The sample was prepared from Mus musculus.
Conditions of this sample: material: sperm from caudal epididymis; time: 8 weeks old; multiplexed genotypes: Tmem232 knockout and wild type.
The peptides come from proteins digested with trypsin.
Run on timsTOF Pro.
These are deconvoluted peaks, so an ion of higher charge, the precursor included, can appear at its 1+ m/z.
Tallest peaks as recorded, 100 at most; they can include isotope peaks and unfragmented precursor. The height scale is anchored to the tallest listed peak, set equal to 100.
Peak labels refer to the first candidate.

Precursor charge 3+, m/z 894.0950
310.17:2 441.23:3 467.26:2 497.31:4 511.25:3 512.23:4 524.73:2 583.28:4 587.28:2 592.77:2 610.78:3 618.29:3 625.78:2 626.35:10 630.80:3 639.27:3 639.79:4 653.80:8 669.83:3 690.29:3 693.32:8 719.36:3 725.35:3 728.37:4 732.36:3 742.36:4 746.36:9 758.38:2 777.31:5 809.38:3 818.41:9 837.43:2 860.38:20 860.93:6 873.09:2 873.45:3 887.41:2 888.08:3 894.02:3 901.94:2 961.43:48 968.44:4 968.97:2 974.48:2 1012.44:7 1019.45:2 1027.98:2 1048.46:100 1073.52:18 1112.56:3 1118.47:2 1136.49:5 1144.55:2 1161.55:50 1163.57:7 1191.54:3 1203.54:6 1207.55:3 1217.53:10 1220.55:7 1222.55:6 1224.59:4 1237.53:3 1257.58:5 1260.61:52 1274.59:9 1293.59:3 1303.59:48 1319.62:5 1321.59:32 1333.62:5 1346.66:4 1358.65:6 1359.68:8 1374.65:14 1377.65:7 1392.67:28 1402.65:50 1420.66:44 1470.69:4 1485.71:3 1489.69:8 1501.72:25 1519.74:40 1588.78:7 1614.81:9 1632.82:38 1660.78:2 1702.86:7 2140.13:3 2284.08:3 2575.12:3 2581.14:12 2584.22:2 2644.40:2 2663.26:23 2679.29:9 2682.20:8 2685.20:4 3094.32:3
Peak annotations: 511.25 = y4, 860.38 = y7 +DYA, 961.43 = y8 +T, 1048.46 = y9 +S, 524.73 = y9 2+, 1161.55 = y10 +L, 1260.61 = y11 +V, 1359.68 = y12 +V, 1027.98 = y19 2+, 497.31 = b5, 626.35 = b6 +E, 1073.52 = b11, 1220.55 = b12 +M(+15.99), 610.78 = b12 2+, 1321.59 = b13 +T, 1420.66 = b14 +V, 1519.74 = b15 +V, 1632.82 = b16 +L, 2284.08 = b22, 1660.78 = y15-H2O, 1019.45 = y19-NH3 2+, 1303.59 = b13-H2O, 1402.65 = b14-H2O, 1501.72 = b15-H2O, 1614.81 = b16-H2O, 901.94 = b18-H2O 2+, 1392.67 = a14, 441.23 = internal-PTLE
Top hit: GKPTLESSSDAM(+15.99)TVVLSTDYANSYK, probability 99%
Formula: C114H182N28O44S
Theoretical neutral mass: 2679.2585 Da
Precursor error: +1.7 ppm
Intensity explained: 66%
Cleavages seen: 12 of 24
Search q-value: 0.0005
Source protein: CUB and zona pellucida-like domain-containing protein 1 (Cuzd1, P70412)
Organism: Mus musculus
Neutral mass: 2679.263 Da
Residues the ladder does not order: G1-L5, S7-A11, D19-A21, S23-K25